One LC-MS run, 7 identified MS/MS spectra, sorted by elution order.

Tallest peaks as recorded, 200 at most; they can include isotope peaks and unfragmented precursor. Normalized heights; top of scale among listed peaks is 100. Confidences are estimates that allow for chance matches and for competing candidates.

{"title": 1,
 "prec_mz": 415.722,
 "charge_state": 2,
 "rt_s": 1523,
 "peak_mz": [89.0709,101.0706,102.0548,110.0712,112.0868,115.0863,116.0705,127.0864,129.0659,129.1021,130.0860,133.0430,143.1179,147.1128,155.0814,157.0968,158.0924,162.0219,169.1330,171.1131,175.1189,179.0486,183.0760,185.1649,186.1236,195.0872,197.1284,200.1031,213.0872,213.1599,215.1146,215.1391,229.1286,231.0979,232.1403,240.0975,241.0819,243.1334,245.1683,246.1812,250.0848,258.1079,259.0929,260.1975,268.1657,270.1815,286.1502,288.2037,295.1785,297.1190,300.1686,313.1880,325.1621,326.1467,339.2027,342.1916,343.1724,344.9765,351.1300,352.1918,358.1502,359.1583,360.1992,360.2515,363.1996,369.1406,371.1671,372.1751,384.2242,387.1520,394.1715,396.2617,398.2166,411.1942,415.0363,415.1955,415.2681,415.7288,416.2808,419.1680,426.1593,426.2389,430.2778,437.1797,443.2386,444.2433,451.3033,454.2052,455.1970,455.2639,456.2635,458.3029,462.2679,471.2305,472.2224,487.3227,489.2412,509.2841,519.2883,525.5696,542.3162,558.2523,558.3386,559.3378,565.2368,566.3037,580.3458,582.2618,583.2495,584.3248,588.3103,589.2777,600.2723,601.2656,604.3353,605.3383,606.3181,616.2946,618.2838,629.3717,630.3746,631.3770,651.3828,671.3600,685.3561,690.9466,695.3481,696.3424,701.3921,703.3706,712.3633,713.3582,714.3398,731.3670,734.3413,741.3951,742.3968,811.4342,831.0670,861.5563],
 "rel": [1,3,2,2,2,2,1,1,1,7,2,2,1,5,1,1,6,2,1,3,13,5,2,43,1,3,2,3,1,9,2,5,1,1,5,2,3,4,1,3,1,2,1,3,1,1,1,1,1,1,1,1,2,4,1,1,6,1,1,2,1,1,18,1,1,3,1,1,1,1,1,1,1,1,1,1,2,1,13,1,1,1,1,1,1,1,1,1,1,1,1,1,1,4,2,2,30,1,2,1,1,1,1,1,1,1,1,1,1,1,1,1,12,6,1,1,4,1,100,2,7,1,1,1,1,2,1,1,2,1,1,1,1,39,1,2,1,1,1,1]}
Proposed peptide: VLEEQGR, probability 99%
Labelled peaks: 101.0706 is imm(Q) | 102.0548 is imm(E) | 112.0868 is imm(R-NH3) | 158.0924 is y1-NH3 | 175.1189 is y1 | 185.1649 is a2 | 213.1599 is b2 | 215.1146 is y2-NH3 | 215.1391 is LE-CO internal | 231.0979 is EE-CO internal | 232.1403 is y2 | 240.0975 is EQ-H2O internal | 241.0819 is EE-H2O internal | 243.1334 is LE internal | 258.1079 is EQ internal | 259.0929 is EE internal | 343.1724 is y3-NH3 | 360.1992 is y3 | 369.1406 is EEQ-H2O internal | 372.1751 is LEE internal | 387.1520 is EEQ internal | 471.2305 is y4-H2O | 489.2412 is y4 | 600.2723 is y5-H2O | 618.2838 is y5 | 713.3582 is y6-H2O | 714.3398 is y6-NH3 | 731.3670 is y6

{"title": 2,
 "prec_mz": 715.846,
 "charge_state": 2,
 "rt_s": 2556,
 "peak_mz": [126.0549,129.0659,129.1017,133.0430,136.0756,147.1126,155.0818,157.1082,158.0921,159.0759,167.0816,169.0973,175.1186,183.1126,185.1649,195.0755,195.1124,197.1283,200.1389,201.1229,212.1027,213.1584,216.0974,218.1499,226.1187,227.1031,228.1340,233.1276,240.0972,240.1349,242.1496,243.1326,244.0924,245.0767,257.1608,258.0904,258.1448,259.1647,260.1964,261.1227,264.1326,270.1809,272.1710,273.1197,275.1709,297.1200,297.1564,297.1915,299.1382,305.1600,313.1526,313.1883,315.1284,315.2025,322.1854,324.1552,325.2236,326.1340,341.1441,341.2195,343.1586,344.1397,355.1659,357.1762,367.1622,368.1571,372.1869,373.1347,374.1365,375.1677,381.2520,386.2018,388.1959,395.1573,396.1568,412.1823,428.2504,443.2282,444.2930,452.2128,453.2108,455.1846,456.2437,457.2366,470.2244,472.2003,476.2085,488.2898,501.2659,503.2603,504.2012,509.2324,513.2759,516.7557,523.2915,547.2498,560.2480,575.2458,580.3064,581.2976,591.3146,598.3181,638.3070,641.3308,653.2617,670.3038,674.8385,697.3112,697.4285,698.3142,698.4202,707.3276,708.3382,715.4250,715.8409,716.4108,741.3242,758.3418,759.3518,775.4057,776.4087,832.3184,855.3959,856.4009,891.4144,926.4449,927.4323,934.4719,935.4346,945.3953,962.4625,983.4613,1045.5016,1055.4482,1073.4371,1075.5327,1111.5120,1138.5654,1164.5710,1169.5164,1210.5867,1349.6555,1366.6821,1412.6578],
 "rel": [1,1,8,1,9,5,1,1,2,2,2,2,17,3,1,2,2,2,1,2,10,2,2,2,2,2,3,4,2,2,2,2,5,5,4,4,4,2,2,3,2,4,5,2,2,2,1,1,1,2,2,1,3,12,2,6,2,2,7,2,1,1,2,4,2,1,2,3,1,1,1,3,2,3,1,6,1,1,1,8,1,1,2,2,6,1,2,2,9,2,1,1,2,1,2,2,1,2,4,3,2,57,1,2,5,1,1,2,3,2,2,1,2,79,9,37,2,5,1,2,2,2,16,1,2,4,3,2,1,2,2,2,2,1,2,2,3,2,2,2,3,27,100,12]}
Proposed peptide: RVQEQYSAM[+15.9949]FR, probability 90%
Labelled peaks: 136.0756 is imm(Y) | 157.1082 is y1-H2O | 158.0921 is y1-NH3 | 175.1186 is y1 | 305.1600 is y2-NH3 | 322.1854 is y2 | 513.2759 is b4 | 641.3308 is b5 | 707.3276 is precursor-NH3++ | 715.8409 is precursor++ | 891.4144 is b7 | 934.4719 is a8 | 962.4625 is b8 | 1045.5016 is b9-CH4SO | 1111.5120 is y9-CH4SO

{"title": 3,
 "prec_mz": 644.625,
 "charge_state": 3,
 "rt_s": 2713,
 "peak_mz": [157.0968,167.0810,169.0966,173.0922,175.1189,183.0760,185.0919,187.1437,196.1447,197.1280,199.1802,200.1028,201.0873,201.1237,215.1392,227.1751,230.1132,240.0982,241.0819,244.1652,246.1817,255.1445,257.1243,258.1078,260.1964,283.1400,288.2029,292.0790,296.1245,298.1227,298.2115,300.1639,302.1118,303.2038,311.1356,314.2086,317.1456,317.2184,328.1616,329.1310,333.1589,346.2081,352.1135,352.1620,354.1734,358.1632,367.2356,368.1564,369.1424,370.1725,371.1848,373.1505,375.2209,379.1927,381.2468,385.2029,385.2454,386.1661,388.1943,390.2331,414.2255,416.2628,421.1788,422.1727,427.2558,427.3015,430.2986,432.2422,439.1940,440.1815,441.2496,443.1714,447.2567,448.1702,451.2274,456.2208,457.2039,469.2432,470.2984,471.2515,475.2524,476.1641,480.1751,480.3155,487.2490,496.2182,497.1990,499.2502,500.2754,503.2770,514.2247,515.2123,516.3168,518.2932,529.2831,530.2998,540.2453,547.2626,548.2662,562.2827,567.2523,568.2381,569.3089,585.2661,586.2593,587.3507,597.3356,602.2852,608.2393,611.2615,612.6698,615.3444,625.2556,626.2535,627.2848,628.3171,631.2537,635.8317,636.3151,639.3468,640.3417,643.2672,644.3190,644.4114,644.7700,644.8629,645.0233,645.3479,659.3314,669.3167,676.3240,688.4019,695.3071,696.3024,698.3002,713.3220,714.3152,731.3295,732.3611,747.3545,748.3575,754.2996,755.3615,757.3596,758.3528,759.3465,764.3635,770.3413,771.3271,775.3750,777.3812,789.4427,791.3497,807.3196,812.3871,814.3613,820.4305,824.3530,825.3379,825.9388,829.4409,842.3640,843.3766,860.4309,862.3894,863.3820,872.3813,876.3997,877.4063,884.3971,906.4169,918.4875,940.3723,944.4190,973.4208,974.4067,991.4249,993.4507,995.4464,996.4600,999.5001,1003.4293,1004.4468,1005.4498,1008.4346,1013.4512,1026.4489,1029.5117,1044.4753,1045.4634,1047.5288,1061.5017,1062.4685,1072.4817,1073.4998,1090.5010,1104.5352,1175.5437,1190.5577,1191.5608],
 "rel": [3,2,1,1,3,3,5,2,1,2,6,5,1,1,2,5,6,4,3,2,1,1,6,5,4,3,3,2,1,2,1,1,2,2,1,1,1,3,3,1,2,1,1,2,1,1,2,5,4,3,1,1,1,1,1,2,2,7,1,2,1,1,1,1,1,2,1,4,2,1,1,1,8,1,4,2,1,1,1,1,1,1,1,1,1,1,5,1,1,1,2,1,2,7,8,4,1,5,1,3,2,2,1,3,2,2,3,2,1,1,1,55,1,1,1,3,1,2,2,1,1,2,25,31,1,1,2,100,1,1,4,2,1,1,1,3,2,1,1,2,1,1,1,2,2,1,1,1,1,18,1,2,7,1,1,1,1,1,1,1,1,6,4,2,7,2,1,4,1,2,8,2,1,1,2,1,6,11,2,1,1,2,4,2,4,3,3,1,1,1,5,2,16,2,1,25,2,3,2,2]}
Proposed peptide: AQGAQEQEPSMC[+57.0215]PAGGSVK, probability 99%
Labelled peaks: 157.0968 is PS-CO internal | 167.0810 is PS-H2O internal | 169.0966 is PA internal | 183.0760 is b2-NH3 | 185.0919 is PS internal | 200.1028 is b2 | 230.1132 is QE-CO internal | 240.0982 is b3-NH3 | 246.1817 is y2 | 257.1243 is b3 | 258.1078 is QE internal | 283.1400 is PAGG internal | 292.0790 is MC[+57.0215] internal | 300.1639 is a4 | 311.1356 is b4-NH3 | 328.1616 is b4 | 368.1564 is QEQ-H2O internal | 370.1725 is PAGGS internal | 386.1661 is QEQ internal | 388.1943 is y8++ | 390.2331 is y4 | 439.1940 is b5-NH3 | 447.2567 is y5 | 456.2208 is b5 | 457.2039 is AQEQ internal | 469.2432 is PAGGSV internal | 476.1641 is PSMC[+57.0215] internal | 515.2123 is QEQE internal | 518.2932 is y6 | 567.2523 is b6-H2O | 568.2381 is b6-NH3 | 585.2661 is b6 | 597.3356 is y7-H2O | 615.3444 is y7 | 695.3071 is b7-H2O | 713.3220 is b7 | 757.3596 is y8-H2O | 758.3528 is y8-NH3 | 775.3750 is y8 | 824.3530 is b8-H2O | 825.3379 is b8-NH3 | 842.3640 is b8 | 906.4169 is y9 | 993.4507 is y10 | 1008.4346 is b10-H2O | 1026.4489 is b10 | 1072.4817 is y11-H2O | 1090.5010 is y11

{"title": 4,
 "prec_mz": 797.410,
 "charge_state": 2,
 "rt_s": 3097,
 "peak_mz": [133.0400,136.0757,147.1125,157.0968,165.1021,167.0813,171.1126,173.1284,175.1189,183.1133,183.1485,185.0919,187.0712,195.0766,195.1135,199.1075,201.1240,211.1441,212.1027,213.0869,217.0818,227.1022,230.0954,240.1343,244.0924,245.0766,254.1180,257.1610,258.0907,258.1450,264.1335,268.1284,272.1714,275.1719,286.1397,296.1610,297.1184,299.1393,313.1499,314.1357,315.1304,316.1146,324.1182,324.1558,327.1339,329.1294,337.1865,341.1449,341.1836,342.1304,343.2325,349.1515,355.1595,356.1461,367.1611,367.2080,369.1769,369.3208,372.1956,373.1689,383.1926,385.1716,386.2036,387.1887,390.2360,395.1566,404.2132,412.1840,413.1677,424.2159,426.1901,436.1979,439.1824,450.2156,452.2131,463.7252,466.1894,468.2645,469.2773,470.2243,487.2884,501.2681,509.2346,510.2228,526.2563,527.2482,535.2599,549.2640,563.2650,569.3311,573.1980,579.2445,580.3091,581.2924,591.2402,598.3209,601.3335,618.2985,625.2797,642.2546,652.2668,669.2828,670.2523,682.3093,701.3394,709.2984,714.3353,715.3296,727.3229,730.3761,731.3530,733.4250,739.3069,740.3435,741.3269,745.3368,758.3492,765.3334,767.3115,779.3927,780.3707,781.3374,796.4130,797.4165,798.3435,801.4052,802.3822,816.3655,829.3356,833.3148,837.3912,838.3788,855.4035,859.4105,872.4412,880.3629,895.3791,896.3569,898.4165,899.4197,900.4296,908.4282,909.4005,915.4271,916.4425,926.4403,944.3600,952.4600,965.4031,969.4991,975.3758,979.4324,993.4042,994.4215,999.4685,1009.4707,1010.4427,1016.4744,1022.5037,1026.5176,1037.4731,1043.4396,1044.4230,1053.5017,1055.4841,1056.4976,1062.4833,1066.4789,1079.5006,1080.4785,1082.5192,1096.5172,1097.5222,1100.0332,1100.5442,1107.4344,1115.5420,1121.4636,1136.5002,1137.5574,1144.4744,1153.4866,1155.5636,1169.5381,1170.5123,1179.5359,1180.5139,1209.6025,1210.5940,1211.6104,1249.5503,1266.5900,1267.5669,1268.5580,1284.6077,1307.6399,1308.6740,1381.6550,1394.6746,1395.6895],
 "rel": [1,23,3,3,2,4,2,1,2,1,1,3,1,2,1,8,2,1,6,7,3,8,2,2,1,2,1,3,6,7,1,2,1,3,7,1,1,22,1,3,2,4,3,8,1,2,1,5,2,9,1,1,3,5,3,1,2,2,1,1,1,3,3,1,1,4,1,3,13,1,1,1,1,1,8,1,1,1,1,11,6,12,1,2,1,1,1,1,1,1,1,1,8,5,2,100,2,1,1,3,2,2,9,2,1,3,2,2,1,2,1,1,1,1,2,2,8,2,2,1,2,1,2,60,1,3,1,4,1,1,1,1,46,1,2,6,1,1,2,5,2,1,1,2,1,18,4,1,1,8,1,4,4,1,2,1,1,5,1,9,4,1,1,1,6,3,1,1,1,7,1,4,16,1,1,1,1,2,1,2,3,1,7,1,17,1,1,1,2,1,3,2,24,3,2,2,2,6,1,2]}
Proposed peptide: VIPEEGPAAENPSGVK, probability 90%
Labelled peaks: 147.1125 is y1 | 390.2360 is y4 | 469.2773 is y5-H2O | 487.2884 is y5 | 601.3335 is y6 | 730.3761 is y7 | 801.4052 is y8 | 872.4412 is y9 | 952.4600 is y10-NH3 | 969.4991 is y10 | 1026.5176 is y11 | 1137.5574 is y12-H2O | 1155.5636 is y12 | 1266.5900 is y13-H2O | 1267.5669 is y13-NH3 | 1284.6077 is y13 | 1381.6550 is y14

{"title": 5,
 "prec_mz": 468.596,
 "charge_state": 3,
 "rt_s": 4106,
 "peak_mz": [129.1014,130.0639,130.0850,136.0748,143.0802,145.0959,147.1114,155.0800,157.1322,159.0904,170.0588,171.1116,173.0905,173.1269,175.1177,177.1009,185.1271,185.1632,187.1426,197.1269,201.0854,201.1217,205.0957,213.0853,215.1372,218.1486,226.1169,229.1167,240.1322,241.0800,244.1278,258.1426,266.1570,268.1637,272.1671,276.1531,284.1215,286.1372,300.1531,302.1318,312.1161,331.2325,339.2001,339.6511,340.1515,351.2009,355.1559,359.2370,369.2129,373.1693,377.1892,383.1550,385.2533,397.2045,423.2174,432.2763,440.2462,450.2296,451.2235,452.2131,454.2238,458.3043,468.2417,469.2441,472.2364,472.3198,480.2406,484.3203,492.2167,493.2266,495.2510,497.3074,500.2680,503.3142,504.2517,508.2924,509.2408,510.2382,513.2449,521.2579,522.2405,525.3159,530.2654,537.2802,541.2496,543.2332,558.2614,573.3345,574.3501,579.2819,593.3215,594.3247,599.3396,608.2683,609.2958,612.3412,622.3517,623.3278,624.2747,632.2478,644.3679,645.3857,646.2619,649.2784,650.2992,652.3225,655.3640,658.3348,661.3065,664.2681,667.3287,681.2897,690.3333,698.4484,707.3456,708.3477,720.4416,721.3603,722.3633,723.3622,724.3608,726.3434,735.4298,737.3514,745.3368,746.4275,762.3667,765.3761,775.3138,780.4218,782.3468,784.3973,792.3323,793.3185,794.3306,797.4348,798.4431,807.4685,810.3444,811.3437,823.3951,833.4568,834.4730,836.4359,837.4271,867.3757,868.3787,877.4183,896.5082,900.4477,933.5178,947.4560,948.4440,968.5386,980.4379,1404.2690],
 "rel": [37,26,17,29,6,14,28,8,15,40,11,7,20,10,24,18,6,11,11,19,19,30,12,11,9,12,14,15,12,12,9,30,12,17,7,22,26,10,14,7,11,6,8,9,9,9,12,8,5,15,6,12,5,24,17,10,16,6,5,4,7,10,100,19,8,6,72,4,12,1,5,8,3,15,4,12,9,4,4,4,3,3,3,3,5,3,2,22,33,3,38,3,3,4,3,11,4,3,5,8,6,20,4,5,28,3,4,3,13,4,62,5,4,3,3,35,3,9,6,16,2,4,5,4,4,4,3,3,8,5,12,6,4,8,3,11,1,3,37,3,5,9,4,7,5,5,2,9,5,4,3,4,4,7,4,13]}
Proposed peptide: ATAEVVSTAAATLAK, probability 99%
Labelled peaks: 129.1014 is y1-H2O | 130.0850 is y1-NH3 | 145.0959 is a2 | 147.1114 is y1 | 155.0800 is b2-H2O | 173.0905 is b2 | 201.1217 is y2-NH3 | 218.1486 is y2 | 226.1169 is b3-H2O | 244.1278 is b3 | 331.2325 is y3 | 355.1559 is b4-H2O | 373.1693 is b4 | 432.2763 is y4 | 454.2238 is b5-H2O | 472.2364 is b5 | 503.3142 is y5 | 574.3501 is y6 | 645.3857 is y7 | 658.3348 is b7 | 746.4275 is y8 | 833.4568 is y9

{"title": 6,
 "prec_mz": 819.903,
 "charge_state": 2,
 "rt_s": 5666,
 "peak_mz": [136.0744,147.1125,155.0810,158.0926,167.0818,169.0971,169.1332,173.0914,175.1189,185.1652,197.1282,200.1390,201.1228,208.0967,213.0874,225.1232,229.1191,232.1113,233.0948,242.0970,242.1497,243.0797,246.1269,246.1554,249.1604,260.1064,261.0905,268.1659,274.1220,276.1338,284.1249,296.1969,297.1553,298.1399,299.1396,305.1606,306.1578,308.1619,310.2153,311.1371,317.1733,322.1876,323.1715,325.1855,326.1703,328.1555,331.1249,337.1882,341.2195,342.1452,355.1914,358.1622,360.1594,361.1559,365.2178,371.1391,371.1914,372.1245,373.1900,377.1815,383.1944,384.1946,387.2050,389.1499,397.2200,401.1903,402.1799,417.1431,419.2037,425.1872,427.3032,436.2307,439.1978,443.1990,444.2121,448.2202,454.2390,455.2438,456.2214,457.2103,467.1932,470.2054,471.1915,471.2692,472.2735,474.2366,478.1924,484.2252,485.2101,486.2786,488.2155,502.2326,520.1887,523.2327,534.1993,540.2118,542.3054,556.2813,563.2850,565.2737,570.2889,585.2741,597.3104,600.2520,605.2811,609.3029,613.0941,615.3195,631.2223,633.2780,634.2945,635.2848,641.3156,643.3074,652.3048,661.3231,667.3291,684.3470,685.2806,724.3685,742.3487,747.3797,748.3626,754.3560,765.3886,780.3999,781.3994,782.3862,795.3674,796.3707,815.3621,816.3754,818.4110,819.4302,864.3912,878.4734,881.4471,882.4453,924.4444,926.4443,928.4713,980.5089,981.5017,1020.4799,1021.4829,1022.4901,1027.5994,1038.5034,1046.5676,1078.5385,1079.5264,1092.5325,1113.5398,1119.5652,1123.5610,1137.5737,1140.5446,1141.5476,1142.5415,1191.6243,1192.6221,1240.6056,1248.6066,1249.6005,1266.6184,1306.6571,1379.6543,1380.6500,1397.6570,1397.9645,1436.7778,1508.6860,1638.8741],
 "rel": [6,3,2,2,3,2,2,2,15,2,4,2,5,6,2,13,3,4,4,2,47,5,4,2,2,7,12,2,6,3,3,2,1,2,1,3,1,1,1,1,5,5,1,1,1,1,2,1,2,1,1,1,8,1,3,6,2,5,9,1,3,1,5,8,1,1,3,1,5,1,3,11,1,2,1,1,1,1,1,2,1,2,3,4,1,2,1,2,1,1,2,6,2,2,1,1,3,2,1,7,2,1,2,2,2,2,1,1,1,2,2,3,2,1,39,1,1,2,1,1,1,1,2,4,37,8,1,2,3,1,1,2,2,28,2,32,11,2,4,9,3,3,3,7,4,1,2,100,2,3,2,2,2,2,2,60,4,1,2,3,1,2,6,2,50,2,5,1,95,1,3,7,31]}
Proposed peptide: LQMEVC[+57.0215]LLSENFR, probability 99%
Labelled peaks: 158.0926 is y1-NH3 | 175.1189 is y1 | 201.1228 is LS internal | 225.1232 is b2-NH3 | 229.1191 is EV internal | 232.1113 is QM-CO internal | 233.0948 is ME-CO internal | 242.1497 is b2 | 243.0797 is ME-H2O internal | 246.1269 is C[+57.0215]L-CO internal | 260.1064 is QM internal | 261.0905 is ME internal | 274.1220 is C[+57.0215]L internal | 305.1606 is y2-NH3 | 322.1876 is y2 | 331.1249 is SEN internal | 342.1452 is MEV-H2O internal | 360.1594 is MEV internal | 371.1391 is QME-H2O internal | 373.1900 is b3 | 383.1944 is y6++ | 387.2050 is C[+57.0215]LL internal | 389.1499 is QME internal | 419.2037 is y3-NH3 | 436.2307 is y3 | 444.2121 is LSEN internal | 474.2366 is a4 | 478.1924 is SENF internal | 484.2252 is b4-H2O | 485.2101 is b4-NH3 | 488.2155 is QMEV internal | 502.2326 is b4 | 520.1887 is MEVC[+57.0215] internal | 565.2737 is y4 | 634.2945 is y5-H2O | 635.2848 is y5-NH3 | 652.3048 is y5 | 747.3797 is y6-H2O | 748.3626 is y6-NH3 | 754.3560 is y12-H2O++ | 765.3886 is y6 | 878.4734 is y7 | 1038.5034 is y8 | 1119.5652 is y9-H2O | 1137.5737 is y9 | 1248.6066 is y10-H2O | 1249.6005 is y10-H2O iso1 | 1266.6184 is y10 | 1379.6543 is y11-H2O | 1380.6500 is y11-H2O iso1 | 1397.6570 is y11 | 1508.6860 is y12-NH3

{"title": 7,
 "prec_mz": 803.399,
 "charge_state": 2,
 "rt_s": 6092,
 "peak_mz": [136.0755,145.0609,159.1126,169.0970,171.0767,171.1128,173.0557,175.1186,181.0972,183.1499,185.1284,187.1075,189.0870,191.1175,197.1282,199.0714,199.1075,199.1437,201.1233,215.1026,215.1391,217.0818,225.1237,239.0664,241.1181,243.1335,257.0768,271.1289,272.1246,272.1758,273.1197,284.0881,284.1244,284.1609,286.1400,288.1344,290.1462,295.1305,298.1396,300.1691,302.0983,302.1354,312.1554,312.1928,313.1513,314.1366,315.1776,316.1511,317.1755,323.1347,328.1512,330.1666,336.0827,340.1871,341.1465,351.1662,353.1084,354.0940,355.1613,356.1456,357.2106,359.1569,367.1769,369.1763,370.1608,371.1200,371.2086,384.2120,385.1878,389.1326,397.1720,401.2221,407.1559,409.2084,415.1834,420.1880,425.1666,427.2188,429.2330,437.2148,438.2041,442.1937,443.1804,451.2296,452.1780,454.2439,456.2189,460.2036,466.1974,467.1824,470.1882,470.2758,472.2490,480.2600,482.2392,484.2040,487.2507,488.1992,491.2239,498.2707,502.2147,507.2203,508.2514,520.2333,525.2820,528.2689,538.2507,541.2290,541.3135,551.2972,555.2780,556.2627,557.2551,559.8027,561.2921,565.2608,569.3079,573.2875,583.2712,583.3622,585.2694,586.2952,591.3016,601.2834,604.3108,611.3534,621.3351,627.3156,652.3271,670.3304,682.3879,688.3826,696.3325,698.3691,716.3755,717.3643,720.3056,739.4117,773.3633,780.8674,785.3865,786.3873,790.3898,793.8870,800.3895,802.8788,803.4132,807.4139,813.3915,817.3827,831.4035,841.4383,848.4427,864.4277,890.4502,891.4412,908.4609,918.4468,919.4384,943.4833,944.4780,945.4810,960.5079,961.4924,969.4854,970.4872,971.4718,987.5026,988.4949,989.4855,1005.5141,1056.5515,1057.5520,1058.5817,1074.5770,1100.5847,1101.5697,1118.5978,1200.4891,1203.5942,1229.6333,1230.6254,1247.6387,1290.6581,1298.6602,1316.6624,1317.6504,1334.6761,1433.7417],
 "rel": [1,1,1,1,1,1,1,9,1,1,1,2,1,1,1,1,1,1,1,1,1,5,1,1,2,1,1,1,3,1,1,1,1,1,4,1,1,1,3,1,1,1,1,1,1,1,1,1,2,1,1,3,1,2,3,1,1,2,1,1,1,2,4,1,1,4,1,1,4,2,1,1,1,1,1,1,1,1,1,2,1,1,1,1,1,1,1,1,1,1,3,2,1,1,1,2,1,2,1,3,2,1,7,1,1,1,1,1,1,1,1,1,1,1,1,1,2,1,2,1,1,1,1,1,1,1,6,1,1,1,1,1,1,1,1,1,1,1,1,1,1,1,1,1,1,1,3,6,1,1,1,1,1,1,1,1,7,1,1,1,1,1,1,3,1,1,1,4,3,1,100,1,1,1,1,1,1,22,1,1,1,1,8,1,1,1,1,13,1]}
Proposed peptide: GDVSELPTWIAFDR, probability 99%
Labelled peaks: 145.0609 is a2 | 159.1126 is VS-CO internal | 169.0970 is VS-H2O internal | 171.1128 is PT-CO internal | 173.0557 is b2 | 175.1186 is y1 | 181.0972 is PT-H2O internal | 185.1284 is IA internal | 187.1075 is VS internal | 189.0870 is SE-CO internal | 199.0714 is SE-H2O internal | 199.1075 is PT internal | 215.1026 is DV internal | 215.1391 is EL-CO internal | 217.0818 is SE internal | 225.1237 is EL-H2O internal | 243.1335 is EL internal | 272.1246 is b3 | 272.1758 is WI-CO internal | 273.1197 is y2-NH3 | 284.1244 is DVS-H2O internal | 288.1344 is TW internal | 290.1462 is y2 | 298.1396 is VSE-H2O internal | 300.1691 is WI internal | 302.1354 is DVS internal | 312.1554 is SEL-H2O internal | 312.1928 is LPT internal | 316.1511 is VSE internal | 330.1666 is SEL internal | 340.1871 is ELP internal | 341.1465 is b4-H2O | 359.1569 is b4 | 367.1769 is PTW-H2O internal | 371.2086 is WIA internal | 385.1878 is PTW internal | 420.1880 is y3-NH3 | 427.2188 is SELP internal | 429.2330 is VSEL internal | 437.2148 is y3 | 460.2036 is a5 | 470.1882 is b5-H2O | 488.1992 is b5 | 491.2239 is y4-NH3 | 498.2707 is LPTW internal | 508.2514 is y4 | 559.8027 is y9++ | 569.3079 is PTWIA internal | 573.2875 is a6 | 583.2712 is b6-H2O | 601.2834 is b6 | 604.3108 is y5-NH3 | 621.3351 is y5 | 716.3755 is PTWIAF internal | 790.3898 is y6-NH3 | 807.4139 is y6 | 890.4502 is y7-H2O | 891.4412 is y7-NH3 | 908.4609 is y7 | 987.5026 is y8-H2O | 1005.5141 is y8 | 1100.5847 is y9-H2O | 1101.5697 is y9-NH3 | 1118.5978 is y9 | 1229.6333 is y10-H2O | 1247.6387 is y10 | 1316.6624 is b12 | 1334.6761 is y11 | 1433.7417 is y12

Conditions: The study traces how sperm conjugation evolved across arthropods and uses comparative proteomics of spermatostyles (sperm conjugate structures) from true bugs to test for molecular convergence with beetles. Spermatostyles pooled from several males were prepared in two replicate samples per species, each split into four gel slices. The sample: organism: Cuerna striata; material: spermatostyles (pooled from several males); extract: SDS-PAGE gel slice, in-gel tryptic digest; fraction: gel slice 2. Proteins were subjected to digestion with trypsin. Spectra were acquired on Orbitrap Fusion Lumos.